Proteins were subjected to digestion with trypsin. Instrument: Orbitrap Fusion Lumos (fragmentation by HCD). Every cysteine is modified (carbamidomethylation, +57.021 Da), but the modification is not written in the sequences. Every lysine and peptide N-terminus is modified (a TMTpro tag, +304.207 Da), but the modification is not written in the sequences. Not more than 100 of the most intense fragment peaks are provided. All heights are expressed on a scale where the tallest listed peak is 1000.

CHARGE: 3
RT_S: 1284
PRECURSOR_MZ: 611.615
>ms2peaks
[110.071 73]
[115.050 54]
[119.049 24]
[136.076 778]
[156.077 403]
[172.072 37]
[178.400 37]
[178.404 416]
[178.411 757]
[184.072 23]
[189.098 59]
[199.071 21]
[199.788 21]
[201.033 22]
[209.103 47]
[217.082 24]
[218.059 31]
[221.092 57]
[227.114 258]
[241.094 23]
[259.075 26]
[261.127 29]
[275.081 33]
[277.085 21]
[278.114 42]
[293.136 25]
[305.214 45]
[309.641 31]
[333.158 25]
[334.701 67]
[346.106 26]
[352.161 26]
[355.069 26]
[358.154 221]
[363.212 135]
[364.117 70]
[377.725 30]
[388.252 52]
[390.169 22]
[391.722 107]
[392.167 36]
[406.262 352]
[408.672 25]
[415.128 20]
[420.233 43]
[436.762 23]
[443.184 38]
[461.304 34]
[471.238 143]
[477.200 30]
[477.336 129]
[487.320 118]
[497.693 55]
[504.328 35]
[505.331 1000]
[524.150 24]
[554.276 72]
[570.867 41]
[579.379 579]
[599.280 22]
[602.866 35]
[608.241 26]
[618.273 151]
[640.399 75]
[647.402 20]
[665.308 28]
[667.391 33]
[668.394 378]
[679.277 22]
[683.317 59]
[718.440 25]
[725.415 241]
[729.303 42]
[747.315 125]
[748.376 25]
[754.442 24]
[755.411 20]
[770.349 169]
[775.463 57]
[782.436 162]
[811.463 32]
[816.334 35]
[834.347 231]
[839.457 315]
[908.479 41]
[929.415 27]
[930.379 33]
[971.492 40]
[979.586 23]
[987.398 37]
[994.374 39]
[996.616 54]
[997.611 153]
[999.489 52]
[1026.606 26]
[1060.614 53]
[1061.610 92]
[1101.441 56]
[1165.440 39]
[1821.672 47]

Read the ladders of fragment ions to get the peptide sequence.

The neutral mass calculated from the precursor m/z 611.615 and charge 3+ is 1831.823 Da.

y series, C-terminal residue first, counted from water plus a proton (19.018):
y1 156.077: +137.059 = H
y2 227.114: +71.037 = A
y3 358.154: +131.040 = M
y4 471.238: +113.084 = L/I
y5 618.273: +147.035 = M(+15.99)
y6 747.315: +129.042 = E
y7 834.347: +87.032 = S
y8 994.374: +160.027 = C(+57.02)
y? 1165.440: +171.066 = tentatively G + N, order unknown
Delta (MH+ - last y): 667.39 = a stretch that the mass alone does not identify

The b series goes from the N-terminus, and its starting value is a proton (1.007):
b1 406.262: +405.255 = T with the terminal +304.21
b2 505.331: +99.069 = V
b3 668.394: +163.063 = Y
b4 725.415: +57.021 = G
b5 782.436: +57.021 = G
b6 839.457: +57.021 = G
b7 999.489: +160.032 = C(+57.02)

The matched sequence, TVYGGGCSEM(+15.99)LMAH, has a theoretical mass of 1831.823 Da. Telling L from I takes more than these masses.

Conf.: 0.99
Ion assignments: 110.071 -> imm. H, 115.050 -> int(GG), 136.076 -> imm. Y, 156.077 -> y1, 172.072 -> int(GGG), 199.071 -> int(SE-18), 209.103 -> y2-18, 217.082 -> int(SE), 218.059 -> int(GC), 221.092 -> int(YG), 227.114 -> y2, 259.075 -> int(EM(+15.99)-18), 261.127 -> int(M(+15.99)L), 275.081 -> int(GGC), 277.085 -> int(EM(+15.99)), 278.114 -> int(YGG), 305.214 -> whole tag, 309.641 -> y5^2, 346.106 -> int(SEM(+15.99)-18), 358.154 -> y3, 364.117 -> int(SEM(+15.99)), 390.169 -> int(EM(+15.99)L), 392.167 -> int(M(+15.99)LM), 406.262 -> b1, 408.672 -> y7-18^2, 471.238 -> y4, 477.200 -> int(SEM(+15.99)L), 477.336 -> a2, 487.320 -> b2-18, 497.693 -> y8^2, 505.331 -> b2, 524.150 -> int(CSEM(+15.99)), 554.276 -> y5-64, 618.273 -> y5, 640.399 -> a3, 668.394 -> b3, 683.317 -> y6-64, 725.415 -> b4, 729.303 -> y6-18, 747.315 -> y6, 754.442 -> a5, 770.349 -> y7-64, 782.436 -> b5, 811.463 -> a6, 816.334 -> y7-18, 834.347 -> y7, 839.457 -> b6, 930.379 -> y8-64, 971.492 -> a7, 987.398 -> y9-64, 994.374 -> y8, 999.489 -> b7, 1101.441 -> y11-64, 1165.440 -> y11